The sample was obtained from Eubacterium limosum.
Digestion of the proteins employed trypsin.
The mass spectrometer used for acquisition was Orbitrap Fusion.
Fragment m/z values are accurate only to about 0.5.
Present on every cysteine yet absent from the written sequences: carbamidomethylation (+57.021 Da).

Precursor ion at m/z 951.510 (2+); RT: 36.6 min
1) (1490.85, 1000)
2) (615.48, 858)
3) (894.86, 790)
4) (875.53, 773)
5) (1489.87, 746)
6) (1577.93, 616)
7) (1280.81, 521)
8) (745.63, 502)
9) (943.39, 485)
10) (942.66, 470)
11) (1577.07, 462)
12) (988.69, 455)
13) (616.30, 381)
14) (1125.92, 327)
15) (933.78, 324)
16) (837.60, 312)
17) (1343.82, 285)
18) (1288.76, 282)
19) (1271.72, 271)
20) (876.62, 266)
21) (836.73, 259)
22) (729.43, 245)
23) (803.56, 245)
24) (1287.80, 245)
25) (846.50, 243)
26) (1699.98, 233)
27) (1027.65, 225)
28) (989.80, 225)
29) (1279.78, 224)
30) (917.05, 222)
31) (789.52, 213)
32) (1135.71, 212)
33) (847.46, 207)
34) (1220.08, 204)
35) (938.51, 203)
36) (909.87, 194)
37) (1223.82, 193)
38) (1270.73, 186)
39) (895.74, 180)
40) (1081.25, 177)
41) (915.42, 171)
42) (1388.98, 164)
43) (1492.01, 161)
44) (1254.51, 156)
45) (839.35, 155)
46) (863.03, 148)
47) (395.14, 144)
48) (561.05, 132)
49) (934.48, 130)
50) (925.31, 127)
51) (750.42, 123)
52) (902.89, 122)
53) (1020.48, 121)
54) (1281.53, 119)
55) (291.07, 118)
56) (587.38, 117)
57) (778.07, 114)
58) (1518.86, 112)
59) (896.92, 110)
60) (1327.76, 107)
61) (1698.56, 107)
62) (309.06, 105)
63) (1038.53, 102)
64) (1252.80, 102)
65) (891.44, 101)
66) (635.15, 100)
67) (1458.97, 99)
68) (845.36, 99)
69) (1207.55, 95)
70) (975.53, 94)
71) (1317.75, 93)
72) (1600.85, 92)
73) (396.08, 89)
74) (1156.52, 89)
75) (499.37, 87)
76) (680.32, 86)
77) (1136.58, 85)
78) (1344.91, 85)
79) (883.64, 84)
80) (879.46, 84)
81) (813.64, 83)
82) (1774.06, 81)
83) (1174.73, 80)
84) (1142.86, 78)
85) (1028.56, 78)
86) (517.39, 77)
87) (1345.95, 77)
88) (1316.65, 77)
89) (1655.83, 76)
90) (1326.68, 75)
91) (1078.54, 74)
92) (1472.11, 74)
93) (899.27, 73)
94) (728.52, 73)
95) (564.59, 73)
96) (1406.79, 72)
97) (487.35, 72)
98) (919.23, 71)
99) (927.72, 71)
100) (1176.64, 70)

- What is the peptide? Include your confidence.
  NPNSPIGSFLFLGPTGVGK (prob. 0.99)

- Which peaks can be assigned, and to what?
  - y7, 615.48
- y8, 728.52
- y9, 875.53
- y10, 988.69
- y11, 1135.71
- y13, 1279.78
- y15, 1489.87
- y15++, 745.63
- y16, 1577.07
- y18++, 894.86
- b7, 680.32
- b10, 1027.65
- b11, 1174.73
- b12, 1287.80
- y15-H2O, 1472.11
- b4-H2O, 395.14
- b8-NH3, 750.42
- b12-NH3, 1270.73
- b13-H2O, 1326.68
- b13-NH3, 1327.76
- a13, 1316.65
- parent-H2O++, 942.66
- y7 iso1, 616.30
- y9 iso1, 876.62
- y10 iso1, 989.80
- b10 iso1, 1028.56
- y11 iso1, 1136.58

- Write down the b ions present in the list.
  b7, b10, b11 and b12.

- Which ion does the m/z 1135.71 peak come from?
  m/z 1135.71 is identified as y11, representing the last 11 residues (FLFLGPTGVGK), charge 1+.

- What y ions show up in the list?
  y7, y8, y9, y10, y11, y13, y15, y16 and y18.